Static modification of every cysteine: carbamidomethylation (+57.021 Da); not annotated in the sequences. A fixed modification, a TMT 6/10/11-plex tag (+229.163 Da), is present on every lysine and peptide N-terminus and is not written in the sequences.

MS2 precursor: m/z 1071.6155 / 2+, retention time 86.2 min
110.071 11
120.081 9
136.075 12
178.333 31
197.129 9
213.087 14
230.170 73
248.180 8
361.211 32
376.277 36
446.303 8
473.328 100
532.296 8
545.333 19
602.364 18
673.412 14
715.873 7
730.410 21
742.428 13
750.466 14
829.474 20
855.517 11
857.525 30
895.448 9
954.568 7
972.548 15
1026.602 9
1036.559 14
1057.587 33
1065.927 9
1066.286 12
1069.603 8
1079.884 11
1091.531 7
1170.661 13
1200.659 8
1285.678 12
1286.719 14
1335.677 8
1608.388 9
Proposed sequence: MIAGQVLDIN[Deamidated]LAAEPK (0.99)
Elemental formula: C90[13C]8H166N20[15N]2O28S
Precursor mass error: -0.3 ppm
Matched intensity: 63%
Bonds covered: 12 of 15
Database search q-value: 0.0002
Protein match: Heterogeneous nuclear ribonucleoproteins C1/C2 (HNRNPC, P07910)
Residues: 74-89
Taxon: Homo sapiens
Peak annotations: 230.170 -> tag ion; 361.211 -> b1; 376.277 -> y1; 446.303 -> a2; 473.328 -> y2; 545.333 -> b3; 602.364 -> b4; 673.412 -> y4; 730.410 -> b5; 829.474 -> b6; 857.525 -> y6; 972.548 -> y7; 1057.587 -> b8; 1170.661 -> b9; 1200.659 -> y9; 1285.678 -> b10

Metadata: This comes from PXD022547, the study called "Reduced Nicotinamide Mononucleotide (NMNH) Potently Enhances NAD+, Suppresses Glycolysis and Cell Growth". Source organism: Homo sapiens. Conditions of this sample: material: cultured cells. Cleavage enzyme: trypsin. For these measurements the instrument was Orbitrap Fusion Lumos and fragmentation was done by HCD.